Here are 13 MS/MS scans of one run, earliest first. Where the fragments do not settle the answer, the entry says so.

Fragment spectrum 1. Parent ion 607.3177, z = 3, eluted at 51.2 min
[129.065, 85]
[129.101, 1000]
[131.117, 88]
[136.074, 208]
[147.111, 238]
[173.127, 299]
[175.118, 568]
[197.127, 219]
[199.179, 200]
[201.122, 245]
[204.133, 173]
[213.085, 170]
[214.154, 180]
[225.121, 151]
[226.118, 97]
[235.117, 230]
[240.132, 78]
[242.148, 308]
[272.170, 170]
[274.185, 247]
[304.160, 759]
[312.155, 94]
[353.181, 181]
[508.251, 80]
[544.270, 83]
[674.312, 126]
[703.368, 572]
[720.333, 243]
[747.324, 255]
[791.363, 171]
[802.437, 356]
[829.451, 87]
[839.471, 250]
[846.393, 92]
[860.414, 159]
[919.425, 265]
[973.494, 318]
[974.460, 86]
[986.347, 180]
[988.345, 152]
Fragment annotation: {"y(1) +R": 175.118, "y(2) +E": 304.160, "y(6)": 703.368, "y(7) +V": 802.437, "b(2) +HP": 235.117, "b(6)": 720.333, "b(7) +A": 791.363, "b(8) +Q": 919.425}
Best match: HPQVQ[Deamidated]EAQVVGVKDER
Estimated probability: 0.55
Alternative assignments: HPQ[Deamidated]VQEAQVVGVKDER - 0.40

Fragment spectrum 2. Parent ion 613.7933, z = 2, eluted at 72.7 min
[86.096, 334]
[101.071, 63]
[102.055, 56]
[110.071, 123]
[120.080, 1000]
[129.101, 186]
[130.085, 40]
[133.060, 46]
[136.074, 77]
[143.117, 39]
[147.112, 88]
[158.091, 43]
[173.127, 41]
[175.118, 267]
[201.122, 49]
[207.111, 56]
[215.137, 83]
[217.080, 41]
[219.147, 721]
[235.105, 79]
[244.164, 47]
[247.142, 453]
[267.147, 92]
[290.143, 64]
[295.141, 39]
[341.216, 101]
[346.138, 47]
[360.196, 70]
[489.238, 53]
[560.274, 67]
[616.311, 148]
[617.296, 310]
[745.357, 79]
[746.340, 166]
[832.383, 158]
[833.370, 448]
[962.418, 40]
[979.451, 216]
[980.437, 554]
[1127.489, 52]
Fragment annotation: {"y(1) +R": 175.118, "y(2) +N[Deamidated]": 290.143, "y(4) +QA": 489.238, "y(5) +A": 560.274, "y(6) +G": 617.296, "y(7) +E": 746.340, "y(8) +S": 833.370, "y(9) +F": 980.437, "b(2) +VF": 247.142, "y(1)-NH3": 158.091, "y(9)-H2O": 962.418, "a(2)": 219.147, "internal FS-CO": 207.111, "internal SE": 217.080, "internal FS": 235.105, "internal FF-CO": 267.147, "internal FF": 295.141, "immonium Q": 101.071, "immonium E": 102.055, "immonium F": 120.080}
Best match: VFFSEGAQAN[Deamidated]R
Estimated probability: 0.55
Alternative assignments: VFFSEGAQ[Deamidated]ANR - 0.45

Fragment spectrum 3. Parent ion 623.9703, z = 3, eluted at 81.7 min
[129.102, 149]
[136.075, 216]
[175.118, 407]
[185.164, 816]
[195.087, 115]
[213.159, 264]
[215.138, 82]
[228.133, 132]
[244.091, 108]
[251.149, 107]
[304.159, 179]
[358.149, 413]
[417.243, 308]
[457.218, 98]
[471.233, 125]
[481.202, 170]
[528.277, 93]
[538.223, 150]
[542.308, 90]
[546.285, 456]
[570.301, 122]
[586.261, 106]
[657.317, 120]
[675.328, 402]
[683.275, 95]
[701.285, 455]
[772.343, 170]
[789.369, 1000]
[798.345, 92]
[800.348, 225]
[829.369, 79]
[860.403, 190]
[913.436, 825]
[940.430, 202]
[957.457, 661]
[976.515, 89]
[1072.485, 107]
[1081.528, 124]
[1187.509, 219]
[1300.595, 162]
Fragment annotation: {"y(1) +R": 175.118, "y(2) +E": 304.159, "y(3) +I": 417.243, "y(4) +E": 546.285, "y(5) +Q[Deamidated]": 675.328, "y(6) +N": 789.369, "y(7) +A": 860.403, "y(8) +P": 957.457, "y(9) +D": 1072.485, "y(10) +D": 1187.509, "y(11) +L": 1300.595, "y(14)^2 +YGH": 829.369, "b(2) +IV": 213.159, "b(5) +YGH": 570.301, "b(8) +LDD": 913.436, "b(8)^2": 457.218, "b(10) +PA": 1081.528, "y(4)-H2O": 528.277, "y(5)-H2O": 657.317, "y(6)-NH3": 772.343, "y(8)-NH3": 940.430, "a(2)": 185.164, "a(5)": 542.308, "internal GH": 195.087, "internal NQ[Deamidated]": 244.091, "internal HL": 251.149, "internal YGH": 358.149, "internal YGHL": 471.233, "internal HLDD": 481.202, "immonium Y": 136.075}
Best match: IVYGHLDDPANQ[Deamidated]EIER
Estimated probability: 0.98
Alternative assignments: none in contention

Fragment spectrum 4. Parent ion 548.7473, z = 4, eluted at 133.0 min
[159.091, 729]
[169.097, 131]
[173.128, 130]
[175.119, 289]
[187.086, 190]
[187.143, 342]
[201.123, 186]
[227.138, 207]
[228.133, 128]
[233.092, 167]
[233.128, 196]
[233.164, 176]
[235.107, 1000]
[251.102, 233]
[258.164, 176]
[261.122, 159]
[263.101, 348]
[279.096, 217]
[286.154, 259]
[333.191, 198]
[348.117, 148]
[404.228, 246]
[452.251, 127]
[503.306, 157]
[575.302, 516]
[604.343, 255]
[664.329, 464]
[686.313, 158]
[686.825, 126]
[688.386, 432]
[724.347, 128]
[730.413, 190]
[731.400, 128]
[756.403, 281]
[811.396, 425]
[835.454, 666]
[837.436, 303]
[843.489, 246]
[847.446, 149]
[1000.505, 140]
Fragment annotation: {"y(2) +WK": 333.191, "y(3) +A": 404.228, "y(5) +TV": 604.343, "y(7) +GW": 847.446, "b(2) +YD": 279.096, "b(3)-H2O": 348.117, "a(2)": 251.102, "immonium W": 159.091}
Best match: YDSAPATDGSGTALGWTVAWK, carrying a potassium ion in place of a proton (+37.956 Da) at an undetermined site
Estimated probability: 0.40
Alternative assignments: none in contention

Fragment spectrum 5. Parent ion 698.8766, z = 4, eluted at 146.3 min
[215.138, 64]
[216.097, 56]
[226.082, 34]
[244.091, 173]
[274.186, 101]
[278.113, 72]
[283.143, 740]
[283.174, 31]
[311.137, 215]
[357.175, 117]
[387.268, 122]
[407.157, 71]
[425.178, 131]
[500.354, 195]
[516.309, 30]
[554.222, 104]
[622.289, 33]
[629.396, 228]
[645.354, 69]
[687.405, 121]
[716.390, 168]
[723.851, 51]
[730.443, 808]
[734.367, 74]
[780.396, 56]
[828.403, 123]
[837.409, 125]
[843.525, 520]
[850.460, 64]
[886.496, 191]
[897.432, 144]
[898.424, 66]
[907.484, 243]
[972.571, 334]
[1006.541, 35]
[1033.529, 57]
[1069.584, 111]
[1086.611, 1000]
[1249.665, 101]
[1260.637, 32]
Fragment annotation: {"y(6)": 687.405, "y(7) +Y": 850.460, "y(8) +G": 907.484, "y(9) +V": 1006.541, "b(16)^2": 837.409, "b(16)-H2O^2": 828.403}
Best match: LSAQIHEHQSLLDGSGLVGYAQEVLK
Estimated probability: 0.60
Alternative assignments: none in contention

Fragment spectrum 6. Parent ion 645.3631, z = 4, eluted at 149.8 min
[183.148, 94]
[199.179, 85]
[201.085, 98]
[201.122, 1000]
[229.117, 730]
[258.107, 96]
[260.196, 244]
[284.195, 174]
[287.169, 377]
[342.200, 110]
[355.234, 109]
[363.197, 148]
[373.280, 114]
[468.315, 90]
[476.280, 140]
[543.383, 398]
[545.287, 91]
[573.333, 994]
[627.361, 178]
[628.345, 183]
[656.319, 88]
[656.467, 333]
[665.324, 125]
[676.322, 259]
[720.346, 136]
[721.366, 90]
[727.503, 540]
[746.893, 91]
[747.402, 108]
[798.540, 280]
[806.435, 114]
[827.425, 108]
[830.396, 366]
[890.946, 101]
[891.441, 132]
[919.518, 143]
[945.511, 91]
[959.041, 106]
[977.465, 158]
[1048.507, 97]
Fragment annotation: {"y(2) +LK": 260.196, "y(3) +I": 373.280, "y(5) +GL": 543.383, "y(6) +L": 656.467, "y(7) +A": 727.503, "y(8) +A": 798.540, "b(2) +DL": 229.117, "b(3) +L": 342.200, "b(14)^2": 746.893, "b(16)^2 +C[Carbamidomethyl]Q": 890.946, "a(2)": 201.122, "internal LGL": 284.195, "internal ALGL": 355.234, "b(16)^2 iso1": 891.441}
Best match: DLLPSHSTIAK[Methyl]ESVC[Carbamidomethyl]QAALGLILK
Estimated probability: 0.30
Alternative assignments: DLLPSHSTIAKE[Methyl]SVC[Carbamidomethyl]QAALGLILK - 0.05

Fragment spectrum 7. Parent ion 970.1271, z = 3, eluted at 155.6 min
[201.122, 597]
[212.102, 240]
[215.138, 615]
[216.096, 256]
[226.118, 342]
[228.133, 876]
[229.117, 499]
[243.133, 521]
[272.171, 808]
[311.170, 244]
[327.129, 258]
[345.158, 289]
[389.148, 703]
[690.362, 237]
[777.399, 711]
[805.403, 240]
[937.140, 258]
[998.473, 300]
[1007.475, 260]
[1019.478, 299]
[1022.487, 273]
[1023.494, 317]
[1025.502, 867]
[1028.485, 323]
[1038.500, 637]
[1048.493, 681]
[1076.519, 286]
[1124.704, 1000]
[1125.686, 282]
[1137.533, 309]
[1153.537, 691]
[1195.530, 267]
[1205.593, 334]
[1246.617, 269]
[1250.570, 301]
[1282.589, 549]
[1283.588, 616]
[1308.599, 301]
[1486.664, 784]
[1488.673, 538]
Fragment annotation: {"y(6)": 690.362, "y(7) +S": 777.399, "y(9) +NF": 1038.500, "y(10) +D": 1153.537, "y(11) +E": 1282.589, "y(13) +GF": 1486.664, "b(2) +LD": 229.117, "b(11)": 1195.530, "b(12) +L": 1308.599, "a(2)": 201.122, "y(11) iso1": 1283.588}
Best match: LDTM[Oxidation]DKPAYSGLLGFEDNFSSLDLDK selected as M+1
Estimated probability: 0.85
Alternative assignments: none in contention

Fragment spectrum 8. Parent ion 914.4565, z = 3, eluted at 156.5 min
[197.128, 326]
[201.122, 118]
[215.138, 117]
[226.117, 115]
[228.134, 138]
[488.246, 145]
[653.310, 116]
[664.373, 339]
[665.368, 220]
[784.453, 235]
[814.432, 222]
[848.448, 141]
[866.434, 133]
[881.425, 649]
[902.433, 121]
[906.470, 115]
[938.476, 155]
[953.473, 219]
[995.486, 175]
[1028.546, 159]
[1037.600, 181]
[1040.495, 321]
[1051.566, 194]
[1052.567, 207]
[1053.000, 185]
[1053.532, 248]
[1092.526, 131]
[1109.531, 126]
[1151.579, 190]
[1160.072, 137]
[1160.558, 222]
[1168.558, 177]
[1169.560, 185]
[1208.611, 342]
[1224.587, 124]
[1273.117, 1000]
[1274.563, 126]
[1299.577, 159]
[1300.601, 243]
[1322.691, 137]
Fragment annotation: none
Best match: none found

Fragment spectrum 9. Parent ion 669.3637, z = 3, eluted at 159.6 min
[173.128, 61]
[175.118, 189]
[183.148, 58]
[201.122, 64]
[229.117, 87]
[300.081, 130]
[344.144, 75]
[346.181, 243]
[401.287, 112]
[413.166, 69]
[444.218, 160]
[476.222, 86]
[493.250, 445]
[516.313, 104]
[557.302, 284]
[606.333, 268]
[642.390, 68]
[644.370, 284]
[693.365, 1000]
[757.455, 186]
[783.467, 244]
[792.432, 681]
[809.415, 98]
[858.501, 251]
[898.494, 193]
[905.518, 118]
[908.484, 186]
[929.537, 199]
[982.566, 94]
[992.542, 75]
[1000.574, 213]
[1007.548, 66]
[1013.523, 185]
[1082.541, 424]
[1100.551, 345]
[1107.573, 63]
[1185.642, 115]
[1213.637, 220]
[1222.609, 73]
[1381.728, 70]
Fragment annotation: none
Best match: no peptide assigned

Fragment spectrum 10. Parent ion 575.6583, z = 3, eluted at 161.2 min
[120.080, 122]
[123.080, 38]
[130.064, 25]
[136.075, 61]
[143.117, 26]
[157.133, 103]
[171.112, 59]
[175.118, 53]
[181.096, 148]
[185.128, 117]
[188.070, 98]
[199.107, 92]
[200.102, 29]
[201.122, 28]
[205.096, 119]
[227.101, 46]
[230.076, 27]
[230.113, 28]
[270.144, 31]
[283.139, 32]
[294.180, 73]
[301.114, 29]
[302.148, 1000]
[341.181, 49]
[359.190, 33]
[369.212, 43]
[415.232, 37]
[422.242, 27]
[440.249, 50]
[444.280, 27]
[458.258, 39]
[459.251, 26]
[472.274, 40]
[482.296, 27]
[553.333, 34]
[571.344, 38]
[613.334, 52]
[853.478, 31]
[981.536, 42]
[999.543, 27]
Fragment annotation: {"y(1) +W": 205.096, "y(2) +P": 302.148, "y(3) +L": 415.232, "y(5) +PT": 613.334, "b(2) +IA": 185.128, "b(4) +SS": 359.190, "b(5) +I": 472.274, "b(6) +V": 571.344, "b(11)": 999.543, "b(4)-H2O": 341.181, "b(6)-H2O": 553.333, "b(9)-H2O": 853.478, "b(11)-H2O": 981.536, "a(2)": 157.133, "a(5)": 444.280, "internal VA-CO": 143.117, "internal VA": 171.112, "internal PT-H2O": 181.096, "internal PT": 199.107, "internal AQ": 200.102, "internal SI": 201.122, "internal QT": 230.113, "internal GIPT": 369.212}
Best match: IASSIVAQTAGIPTLPW
Estimated probability: 0.99
Alternative assignments: none in contention

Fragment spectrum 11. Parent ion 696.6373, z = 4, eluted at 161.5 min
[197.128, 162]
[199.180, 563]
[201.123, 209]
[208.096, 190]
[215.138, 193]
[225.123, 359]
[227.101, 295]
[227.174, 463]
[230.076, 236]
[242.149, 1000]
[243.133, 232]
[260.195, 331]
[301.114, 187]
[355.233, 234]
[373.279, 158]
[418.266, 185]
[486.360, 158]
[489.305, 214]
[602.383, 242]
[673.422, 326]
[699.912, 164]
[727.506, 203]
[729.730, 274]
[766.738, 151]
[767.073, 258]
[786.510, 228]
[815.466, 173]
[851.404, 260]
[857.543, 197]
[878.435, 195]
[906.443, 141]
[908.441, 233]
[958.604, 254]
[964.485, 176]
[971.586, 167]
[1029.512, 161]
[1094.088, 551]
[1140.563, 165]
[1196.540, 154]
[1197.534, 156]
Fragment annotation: {"y(2) +IK": 260.195, "y(3) +L": 373.279, "y(4) +I": 486.360, "y(6) +LQ": 727.506, "y(8) +ED": 971.586, "y(12)^2": 699.912, "y(18)^2": 1094.088, "y(18)^3": 729.730, "b(2) +LQ": 242.149, "b(3) +L": 355.233, "b(19)^3": 766.738, "b(2)-NH3": 225.123, "b(19)-H2O^2": 1140.563, "b(19)^3 iso1": 767.073}
Best match: LQLLEPFDKWDGK[Methyl]DLEDLQILIK
Estimated probability: 0.25
Alternative assignments: LQLLEPFDKWDGKD[Methyl]LEDLQILIK - 0.05

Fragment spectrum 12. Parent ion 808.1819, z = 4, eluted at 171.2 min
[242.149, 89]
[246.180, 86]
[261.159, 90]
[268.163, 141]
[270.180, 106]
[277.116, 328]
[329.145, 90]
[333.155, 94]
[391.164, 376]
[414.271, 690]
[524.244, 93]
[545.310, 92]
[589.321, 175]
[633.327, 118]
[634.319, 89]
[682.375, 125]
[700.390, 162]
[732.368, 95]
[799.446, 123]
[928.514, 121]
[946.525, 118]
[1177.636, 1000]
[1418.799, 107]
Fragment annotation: {"y(2) +VK": 246.180, "y(4) +PA": 414.271, "y(5) +M": 545.310, "y(11)": 1177.636, "y(11)^2": 589.321, "b(3) +VVA": 270.180, "b(7)": 700.390, "b(8) +V": 799.446, "b(9) +F": 946.525, "b(7)-H2O": 682.375, "b(9)-H2O": 928.514, "internal LQ": 242.149, "internal FL": 261.159, "internal PAV": 268.163, "internal FE": 277.116, "internal AEQ": 329.145}
Best match: VVATESLVFLAEQFEFLQPHLDAVMPAVK selected as M+1
Estimated probability: 0.90
Alternative assignments: none in contention

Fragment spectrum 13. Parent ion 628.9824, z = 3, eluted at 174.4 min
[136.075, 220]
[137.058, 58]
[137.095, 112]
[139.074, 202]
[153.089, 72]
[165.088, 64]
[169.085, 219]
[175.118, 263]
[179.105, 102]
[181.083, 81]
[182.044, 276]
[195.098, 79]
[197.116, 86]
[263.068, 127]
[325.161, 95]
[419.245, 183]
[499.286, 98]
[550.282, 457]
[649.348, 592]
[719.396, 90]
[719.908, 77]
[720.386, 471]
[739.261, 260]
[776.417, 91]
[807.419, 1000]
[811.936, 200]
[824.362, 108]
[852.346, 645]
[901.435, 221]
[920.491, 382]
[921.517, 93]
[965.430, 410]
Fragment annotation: none
Best match: no peptide assigned

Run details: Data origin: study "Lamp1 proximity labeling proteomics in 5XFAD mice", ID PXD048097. Biological source: Mus musculus. Conditions of this sample: treatment: proximity labeling with Lamp1 bait. Digestion of the proteins employed trypsin. Instrument used: Q Exactive. Fragmentation used: HCD.